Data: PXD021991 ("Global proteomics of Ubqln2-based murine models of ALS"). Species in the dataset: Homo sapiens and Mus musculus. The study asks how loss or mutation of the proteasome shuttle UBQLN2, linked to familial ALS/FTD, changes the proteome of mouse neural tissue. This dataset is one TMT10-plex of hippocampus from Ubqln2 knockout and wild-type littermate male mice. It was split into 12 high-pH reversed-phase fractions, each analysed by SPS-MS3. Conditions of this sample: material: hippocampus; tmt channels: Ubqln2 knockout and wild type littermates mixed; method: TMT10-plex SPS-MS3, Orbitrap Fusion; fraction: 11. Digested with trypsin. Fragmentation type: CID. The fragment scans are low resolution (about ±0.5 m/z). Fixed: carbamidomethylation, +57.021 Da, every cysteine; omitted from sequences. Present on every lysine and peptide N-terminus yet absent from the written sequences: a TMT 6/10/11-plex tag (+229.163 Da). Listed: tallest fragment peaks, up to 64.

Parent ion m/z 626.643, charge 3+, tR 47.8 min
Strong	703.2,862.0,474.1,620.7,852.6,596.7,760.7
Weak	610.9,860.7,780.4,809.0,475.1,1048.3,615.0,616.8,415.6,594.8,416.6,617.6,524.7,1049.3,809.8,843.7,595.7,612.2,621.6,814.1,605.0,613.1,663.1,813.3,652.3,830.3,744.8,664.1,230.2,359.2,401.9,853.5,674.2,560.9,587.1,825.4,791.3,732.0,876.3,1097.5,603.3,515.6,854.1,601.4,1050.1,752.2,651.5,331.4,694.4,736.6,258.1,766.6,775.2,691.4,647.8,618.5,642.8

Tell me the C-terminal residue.
Arginine, written R.

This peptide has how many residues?
Its length is 14 residues.

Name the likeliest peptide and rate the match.
EDISRPCQSWAGSR (confidence 0.99)

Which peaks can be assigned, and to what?
791.3 y7 | 1048.3 y9 | 524.7 y9++ | 703.2 y12++ | 760.7 y13++ | 359.2 b1 | 474.1 b2 | 415.6 b5++ | 744.8 b10++ | 780.4 b11++ | 809.0 b12++ | 852.6 b13++ | 620.7 precursor-H2O+++ | 475.1 b2 M+1 | 1049.3 y9 M+1

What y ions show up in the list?
y7, y9, y12 and y13.

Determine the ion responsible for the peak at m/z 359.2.
m/z 359.2 is labelled b1, which refers to the first residue (E), charge 1+.

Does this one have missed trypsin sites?
None present.

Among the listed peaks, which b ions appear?
b1, b2, b5, b10, b11, b12 and b13.